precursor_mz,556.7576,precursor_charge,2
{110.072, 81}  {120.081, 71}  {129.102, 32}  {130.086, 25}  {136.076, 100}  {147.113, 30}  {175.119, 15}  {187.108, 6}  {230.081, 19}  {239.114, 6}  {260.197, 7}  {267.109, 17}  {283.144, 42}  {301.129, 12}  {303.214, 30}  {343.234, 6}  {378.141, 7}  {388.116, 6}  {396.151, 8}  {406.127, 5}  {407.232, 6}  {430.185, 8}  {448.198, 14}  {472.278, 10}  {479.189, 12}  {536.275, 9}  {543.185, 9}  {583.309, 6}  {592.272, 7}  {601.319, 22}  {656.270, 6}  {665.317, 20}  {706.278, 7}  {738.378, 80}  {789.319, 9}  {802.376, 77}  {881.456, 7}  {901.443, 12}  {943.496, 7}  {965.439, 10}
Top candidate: FYHEEM[+15.9949]IK - 0.99
Molecular formula: C51H73N11O15S
Calculated monoisotopic mass: 1111.5008 Da
Intensity explained: 87%
Observed mass: 1111.501 Da
Order taken from the database: none
Ions assigned:
- immonium Y, 136.076
- immonium H, 110.072
- y6-CH4SO, 738.378
- y6, 802.376
- immonium F, 120.081
- a2, 283.144
- y1-H2O, 129.102
- y1, 147.113
- y1-NH3, 130.086
- y5-CH4SO, 601.319
- y5, 665.317
- int HE, 267.109
- b3, 448.198
- y7-CH4SO, 901.443
- int YH, 301.129
- y7, 965.439
- y4-CH4SO, 472.278
- b6-CH4SO, 789.319
- int HEEM[+15.9949], 543.185
- y4, 536.275
- b3-H2O, 430.185
- int HEE, 396.151
- b5, 706.278
- y2, 260.197
- int HEE-H2O, 378.141
- int HE-CO, 239.114
- int EEM[+15.9949]-H2O, 388.116
- y3, 407.232
- y3-CH4SO, 343.234
- int EEM[+15.9949], 406.127

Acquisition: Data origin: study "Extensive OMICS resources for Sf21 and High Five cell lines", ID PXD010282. Organisms in this study: Spodoptera frugiperda and Trichoplusia ni. Sample details: strain: Sf21; material: cells; extract: tryptic peptides, high pH reversed-phase prefractionated; method: MaxQuant Andromeda peak list, HCD FTMS. Digestion protease: trypsin. Fragment peaks have been charge-reduced to 1+ wherever their charge could be determined.